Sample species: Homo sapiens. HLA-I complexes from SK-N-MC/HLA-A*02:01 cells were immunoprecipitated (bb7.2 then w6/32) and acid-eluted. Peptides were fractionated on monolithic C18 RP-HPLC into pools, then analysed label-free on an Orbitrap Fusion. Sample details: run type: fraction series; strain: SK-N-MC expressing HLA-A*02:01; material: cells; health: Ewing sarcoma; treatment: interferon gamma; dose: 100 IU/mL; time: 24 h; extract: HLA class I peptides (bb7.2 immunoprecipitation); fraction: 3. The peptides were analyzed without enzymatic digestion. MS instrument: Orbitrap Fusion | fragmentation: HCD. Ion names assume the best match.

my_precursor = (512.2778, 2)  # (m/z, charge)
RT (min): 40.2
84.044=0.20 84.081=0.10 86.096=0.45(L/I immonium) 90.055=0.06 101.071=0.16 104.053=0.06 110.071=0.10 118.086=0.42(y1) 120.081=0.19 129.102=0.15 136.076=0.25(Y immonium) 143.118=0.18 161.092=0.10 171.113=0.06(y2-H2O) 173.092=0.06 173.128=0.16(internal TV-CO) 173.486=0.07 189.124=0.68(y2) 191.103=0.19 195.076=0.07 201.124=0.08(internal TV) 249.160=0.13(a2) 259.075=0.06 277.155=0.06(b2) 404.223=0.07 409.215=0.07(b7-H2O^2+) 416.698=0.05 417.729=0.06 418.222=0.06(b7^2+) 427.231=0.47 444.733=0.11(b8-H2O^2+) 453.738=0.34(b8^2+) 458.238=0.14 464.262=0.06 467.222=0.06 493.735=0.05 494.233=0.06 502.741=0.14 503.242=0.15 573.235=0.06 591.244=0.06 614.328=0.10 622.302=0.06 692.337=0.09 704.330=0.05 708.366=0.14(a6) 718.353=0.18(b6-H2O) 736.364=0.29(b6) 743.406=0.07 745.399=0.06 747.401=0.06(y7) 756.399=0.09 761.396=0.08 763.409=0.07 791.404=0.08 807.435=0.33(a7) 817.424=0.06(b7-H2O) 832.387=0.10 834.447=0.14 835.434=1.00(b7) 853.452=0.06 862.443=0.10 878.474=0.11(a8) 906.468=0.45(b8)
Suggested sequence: YIRDSTVAV, very strong, 99%
PTMs: none
Elemental formula: C45H74N12O15
Error: +1.4 ppm
Intensity explained: 56%
Bonds covered: 4 of 8